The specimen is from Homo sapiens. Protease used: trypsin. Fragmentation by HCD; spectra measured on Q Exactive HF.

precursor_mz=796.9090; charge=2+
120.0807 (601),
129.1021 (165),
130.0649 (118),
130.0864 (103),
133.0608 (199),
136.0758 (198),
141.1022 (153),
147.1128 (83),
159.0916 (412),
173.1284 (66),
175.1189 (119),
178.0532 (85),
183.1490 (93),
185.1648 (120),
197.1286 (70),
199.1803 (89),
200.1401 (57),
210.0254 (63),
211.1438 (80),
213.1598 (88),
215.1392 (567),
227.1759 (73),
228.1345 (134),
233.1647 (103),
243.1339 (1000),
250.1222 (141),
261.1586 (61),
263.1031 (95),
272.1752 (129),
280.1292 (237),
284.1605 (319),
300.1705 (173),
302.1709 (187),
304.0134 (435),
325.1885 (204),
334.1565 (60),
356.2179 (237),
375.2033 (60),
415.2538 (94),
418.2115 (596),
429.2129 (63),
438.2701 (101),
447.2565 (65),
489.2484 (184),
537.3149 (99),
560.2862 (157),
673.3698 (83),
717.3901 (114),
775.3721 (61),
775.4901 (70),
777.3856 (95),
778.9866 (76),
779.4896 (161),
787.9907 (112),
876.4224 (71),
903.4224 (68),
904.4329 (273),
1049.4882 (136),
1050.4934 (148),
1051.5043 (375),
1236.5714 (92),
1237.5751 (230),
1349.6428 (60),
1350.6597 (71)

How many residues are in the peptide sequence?
It has 14 residues.

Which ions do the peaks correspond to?
y1 +K at 147.1128; y2 +C at 250.1222; y4 +PA at 418.2115; y5 +A at 489.2484; y6 +A at 560.2862; y7 +L at 673.3698; y9 +CQ at 904.4329; y10 +F at 1051.5043; y11 +W at 1237.5751; y12 +L at 1350.6597; b2 +LE at 243.1339; b3 +L at 356.2179; y1-H2O at 129.1021; y1-NH3 at 130.0864; a2 at 215.1392; internal LW-CO at 272.1752; internal LW at 300.1705; internal WF at 334.1565; internal ELW at 429.2129; Imm-F at 120.0807; Imm-W at 159.0916

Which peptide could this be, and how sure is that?
LELWFCQLAAPACK, fairly high